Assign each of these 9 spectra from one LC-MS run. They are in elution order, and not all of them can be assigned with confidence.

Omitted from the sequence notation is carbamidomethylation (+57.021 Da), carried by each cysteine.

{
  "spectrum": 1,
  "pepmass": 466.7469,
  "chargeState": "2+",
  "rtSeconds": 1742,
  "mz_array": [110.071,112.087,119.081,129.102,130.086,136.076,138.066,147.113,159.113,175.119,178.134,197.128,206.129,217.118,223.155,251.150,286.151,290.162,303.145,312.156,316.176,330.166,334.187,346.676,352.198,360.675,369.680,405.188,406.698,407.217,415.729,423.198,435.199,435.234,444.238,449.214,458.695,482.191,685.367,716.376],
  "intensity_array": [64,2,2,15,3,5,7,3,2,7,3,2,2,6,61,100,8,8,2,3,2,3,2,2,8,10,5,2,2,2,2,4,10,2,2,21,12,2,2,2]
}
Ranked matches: none found

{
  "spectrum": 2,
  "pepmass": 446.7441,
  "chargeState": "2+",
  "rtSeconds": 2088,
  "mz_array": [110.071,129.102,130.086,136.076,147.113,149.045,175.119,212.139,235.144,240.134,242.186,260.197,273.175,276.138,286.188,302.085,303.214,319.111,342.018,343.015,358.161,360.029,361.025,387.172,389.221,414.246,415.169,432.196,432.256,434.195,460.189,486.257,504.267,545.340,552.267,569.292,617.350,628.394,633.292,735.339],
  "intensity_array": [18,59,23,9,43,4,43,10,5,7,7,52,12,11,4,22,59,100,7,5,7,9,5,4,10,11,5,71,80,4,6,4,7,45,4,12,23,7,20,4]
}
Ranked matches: {"KLM(ox)EDLK": 0.80}
Identified fragments: 129.102 y1-H2O | 130.086 y1-NH3 | 147.113 y1 | 242.186 b2 | 260.197 y2 | 389.221 b3 | 486.257 y4-H2O | 504.267 y4 | 569.292 b5-CH4SO | 633.292 b5

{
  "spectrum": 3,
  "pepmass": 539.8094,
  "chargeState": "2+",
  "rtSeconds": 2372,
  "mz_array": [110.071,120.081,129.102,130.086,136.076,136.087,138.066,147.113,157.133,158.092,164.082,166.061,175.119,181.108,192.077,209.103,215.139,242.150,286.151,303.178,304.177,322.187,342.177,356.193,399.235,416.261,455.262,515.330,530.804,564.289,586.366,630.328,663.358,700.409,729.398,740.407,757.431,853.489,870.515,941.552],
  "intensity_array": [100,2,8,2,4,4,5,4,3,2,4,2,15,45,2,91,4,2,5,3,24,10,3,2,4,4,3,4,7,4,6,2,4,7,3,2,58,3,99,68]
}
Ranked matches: {"HAIGNAVIQR": 0.99}
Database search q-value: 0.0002
Order not shown by the fragments: none
Identified fragments: 110.071 immonium H | 158.092 y1-NH3 | 175.119 y1 | 181.108 a2 | 209.103 b2 | 242.150 int(IQ) | 286.151 y2-NH3 | 303.178 y2 | 304.177 b3-H2O | 322.187 b3 | 342.177 int(GNAV) | 356.193 int(AIGN) | 399.235 y3-NH3 | 416.261 y3 | 515.330 y4 | 530.804 precursor-H2O^2+ | 564.289 b6 | 586.366 y5 | 663.358 b7 | 700.409 y6 | 740.407 y7-NH3 | 757.431 y7 | 853.489 y8-NH3 | 870.515 y8 | 941.552 y9

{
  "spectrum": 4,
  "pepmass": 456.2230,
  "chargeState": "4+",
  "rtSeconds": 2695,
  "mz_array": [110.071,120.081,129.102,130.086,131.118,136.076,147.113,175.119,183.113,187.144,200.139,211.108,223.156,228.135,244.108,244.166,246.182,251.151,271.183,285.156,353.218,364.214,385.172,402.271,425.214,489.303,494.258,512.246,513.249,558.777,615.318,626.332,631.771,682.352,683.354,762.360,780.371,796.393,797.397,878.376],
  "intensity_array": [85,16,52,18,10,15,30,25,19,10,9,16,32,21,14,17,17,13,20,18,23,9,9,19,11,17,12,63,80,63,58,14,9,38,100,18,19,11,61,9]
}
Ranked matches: {"GWVHCHTPATDASGVVK": 0.90}
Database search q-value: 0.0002
Order not shown by the fragments: G1-W2, V3-T7, P8-D11, G14-V15
Identified fragments: 110.071 immonium H | 129.102 y1-H2O | 130.086 y1-NH3 | 147.113 y1 | 244.108 b2 | 246.182 y2 | 402.271 y4 | 489.303 y5 | 631.771 b11^2+ | 878.376 b7

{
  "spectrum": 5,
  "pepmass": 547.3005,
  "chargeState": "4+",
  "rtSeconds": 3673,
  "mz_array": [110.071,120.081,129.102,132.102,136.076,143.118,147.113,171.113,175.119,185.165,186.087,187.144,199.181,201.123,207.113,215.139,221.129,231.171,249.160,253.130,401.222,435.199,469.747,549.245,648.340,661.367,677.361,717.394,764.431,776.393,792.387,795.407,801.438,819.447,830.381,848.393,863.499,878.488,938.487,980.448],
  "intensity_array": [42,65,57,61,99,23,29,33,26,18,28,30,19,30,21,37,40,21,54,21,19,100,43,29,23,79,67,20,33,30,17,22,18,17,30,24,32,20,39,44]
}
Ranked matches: {"AYKGPSIIIAYAPCINHGLK": 0.60}
Identified fragments: 110.071 immonium H | 129.102 y1-H2O | 136.076 immonium Y | 147.113 y1 | 207.113 a2 | 469.747 y8^2+ | 717.394 b7 | 801.438 b15-NH3^2+ | 938.487 y8

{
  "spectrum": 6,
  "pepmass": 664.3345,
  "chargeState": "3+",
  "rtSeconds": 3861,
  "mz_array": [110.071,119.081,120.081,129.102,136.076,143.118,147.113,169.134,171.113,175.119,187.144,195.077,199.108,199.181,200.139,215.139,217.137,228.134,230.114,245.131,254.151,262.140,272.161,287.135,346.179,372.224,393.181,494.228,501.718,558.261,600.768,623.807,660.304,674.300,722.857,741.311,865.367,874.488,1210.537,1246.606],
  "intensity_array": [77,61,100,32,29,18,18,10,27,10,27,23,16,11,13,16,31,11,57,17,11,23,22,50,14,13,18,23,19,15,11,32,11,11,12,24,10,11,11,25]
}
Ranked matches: {"TQGIFPTPESHDLDAHLI": 0.60}
Identified fragments: 110.071 immonium H | 120.081 immonium F | 230.114 b2 | 287.135 b3 | 346.179 int(FPT) | 623.807 y11^2+ | 722.857 y13^2+ | 1246.606 y11

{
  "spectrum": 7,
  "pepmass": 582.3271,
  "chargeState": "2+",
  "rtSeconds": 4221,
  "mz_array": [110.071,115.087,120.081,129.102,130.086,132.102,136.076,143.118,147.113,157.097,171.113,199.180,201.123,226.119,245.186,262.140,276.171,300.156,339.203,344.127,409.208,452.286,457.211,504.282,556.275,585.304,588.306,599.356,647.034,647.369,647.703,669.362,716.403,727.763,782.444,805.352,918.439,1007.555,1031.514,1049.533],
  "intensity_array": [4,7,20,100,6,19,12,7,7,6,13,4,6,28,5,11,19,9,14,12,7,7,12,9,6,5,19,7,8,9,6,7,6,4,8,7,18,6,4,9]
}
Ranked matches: {"GVPQILFFKD": 0.99}
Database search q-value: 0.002
Order not shown by the fragments: G1-V2, P3-Q4, K9-D10
Identified fragments: 120.081 immonium F | 129.102 a2 | 157.097 b2 | 262.140 y2 | 339.203 int(PQI) | 409.208 y3 | 452.286 int(PQIL) | 504.282 y8^2+ | 556.275 y4 | 599.356 int(PQILF) | 669.362 y5 | 782.444 y6 | 1007.555 y8

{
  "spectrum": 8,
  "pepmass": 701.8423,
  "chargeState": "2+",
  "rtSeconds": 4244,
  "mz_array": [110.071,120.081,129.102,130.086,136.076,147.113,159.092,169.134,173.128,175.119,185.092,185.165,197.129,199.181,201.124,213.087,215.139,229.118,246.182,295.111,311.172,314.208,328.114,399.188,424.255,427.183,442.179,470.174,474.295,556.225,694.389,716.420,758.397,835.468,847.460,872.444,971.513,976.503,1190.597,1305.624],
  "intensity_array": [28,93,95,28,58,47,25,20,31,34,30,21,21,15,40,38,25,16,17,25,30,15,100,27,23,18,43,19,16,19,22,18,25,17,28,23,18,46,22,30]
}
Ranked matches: {"PDDVEMLEDLVK": 0.99}
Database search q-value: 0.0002
Order not shown by the fragments: L7-E8, D9-L10
Identified fragments: 129.102 y1-H2O | 130.086 y1-NH3 | 147.113 y1 | 185.092 a2 | 213.087 b2 | 246.182 y2 | 328.114 b3 | 399.188 a4 | 427.183 b4 | 474.295 y4 | 556.225 b5 | 716.420 y6 | 847.460 y7 | 976.503 y8 | 1190.597 y10 | 1305.624 y11

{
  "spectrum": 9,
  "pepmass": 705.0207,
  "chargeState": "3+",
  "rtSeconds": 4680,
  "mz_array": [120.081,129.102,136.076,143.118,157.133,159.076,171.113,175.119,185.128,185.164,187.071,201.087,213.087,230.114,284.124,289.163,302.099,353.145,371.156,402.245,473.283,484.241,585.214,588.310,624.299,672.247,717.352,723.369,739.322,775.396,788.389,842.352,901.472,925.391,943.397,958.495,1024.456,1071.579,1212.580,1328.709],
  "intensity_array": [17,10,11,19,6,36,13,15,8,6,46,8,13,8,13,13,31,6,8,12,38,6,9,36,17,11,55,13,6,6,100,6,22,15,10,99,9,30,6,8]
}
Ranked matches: {"DADPDASLGTVLGIAEDALNR": 0.99}
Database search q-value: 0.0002
Order not shown by the fragments: D1-A2, P4-A6
Identified fragments: 143.118 int(LG-CO) | 157.133 int(IA-CO) | 159.076 a2 | 171.113 int(LG) | 175.119 y1 | 185.128 int(IA) | 187.071 b2 | 201.087 int(AE) | 213.087 int(DP) | 284.124 int(ADP) | 289.163 y2 | 302.099 b3 | 371.156 int(PDAS) | 402.245 y3 | 473.283 y4 | 484.241 int(PDASL) | 585.214 b6 | 588.310 y5 | 672.247 b7 | 717.352 y6 | 788.389 y7 | 842.352 b9 | 901.472 y8 | 925.391 b10-H2O | 943.397 b10 | 958.495 y9 | 1024.456 b11-H2O | 1071.579 y10 | 1212.580 b13 | 1328.709 y13

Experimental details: The protease here was trypsin. Spectra were acquired by HCD fragmentation; the instrument was Orbitrap Exploris 480.